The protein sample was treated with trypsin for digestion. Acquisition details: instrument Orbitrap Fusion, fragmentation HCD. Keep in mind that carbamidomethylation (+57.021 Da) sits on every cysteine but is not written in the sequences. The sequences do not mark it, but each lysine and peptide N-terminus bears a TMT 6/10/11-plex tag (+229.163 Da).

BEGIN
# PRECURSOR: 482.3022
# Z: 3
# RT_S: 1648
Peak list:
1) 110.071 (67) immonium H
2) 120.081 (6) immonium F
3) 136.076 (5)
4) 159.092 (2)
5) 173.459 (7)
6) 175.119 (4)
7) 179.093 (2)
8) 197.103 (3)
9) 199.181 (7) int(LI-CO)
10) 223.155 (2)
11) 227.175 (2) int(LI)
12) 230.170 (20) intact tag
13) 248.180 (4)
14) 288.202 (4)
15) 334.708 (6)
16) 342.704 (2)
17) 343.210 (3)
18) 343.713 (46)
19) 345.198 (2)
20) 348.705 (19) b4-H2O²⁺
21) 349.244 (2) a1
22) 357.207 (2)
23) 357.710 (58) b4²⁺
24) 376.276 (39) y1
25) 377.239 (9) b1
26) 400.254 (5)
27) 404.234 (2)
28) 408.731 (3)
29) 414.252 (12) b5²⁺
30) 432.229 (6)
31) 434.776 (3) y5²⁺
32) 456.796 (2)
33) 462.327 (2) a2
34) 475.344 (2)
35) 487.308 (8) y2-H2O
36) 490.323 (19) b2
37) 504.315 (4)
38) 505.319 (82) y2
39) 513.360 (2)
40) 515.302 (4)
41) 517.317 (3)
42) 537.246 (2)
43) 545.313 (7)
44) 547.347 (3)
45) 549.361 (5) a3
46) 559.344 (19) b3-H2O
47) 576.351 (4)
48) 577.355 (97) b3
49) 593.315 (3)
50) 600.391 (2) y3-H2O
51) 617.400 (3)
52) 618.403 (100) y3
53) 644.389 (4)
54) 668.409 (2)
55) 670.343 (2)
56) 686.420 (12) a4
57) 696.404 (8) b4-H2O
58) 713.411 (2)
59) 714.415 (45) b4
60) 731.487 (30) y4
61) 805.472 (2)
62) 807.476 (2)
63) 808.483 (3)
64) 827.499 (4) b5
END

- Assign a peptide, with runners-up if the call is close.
  FLSHLIEK - 0.99

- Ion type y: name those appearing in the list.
  y1, y2, y3, y4 and y5.

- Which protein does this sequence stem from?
  Activating signal cointegrator 1 complex subunit 3 (ASCC3, Q8N3C0), residues 1783 to 1790.

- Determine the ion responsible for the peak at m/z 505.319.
  You are looking at y2 at m/z 505.319, which corresponds to the last 2 residues (EK), charge 1+.

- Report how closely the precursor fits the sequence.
  Since the calculated m/z is 482.3025, the error works out to -0.5 ppm.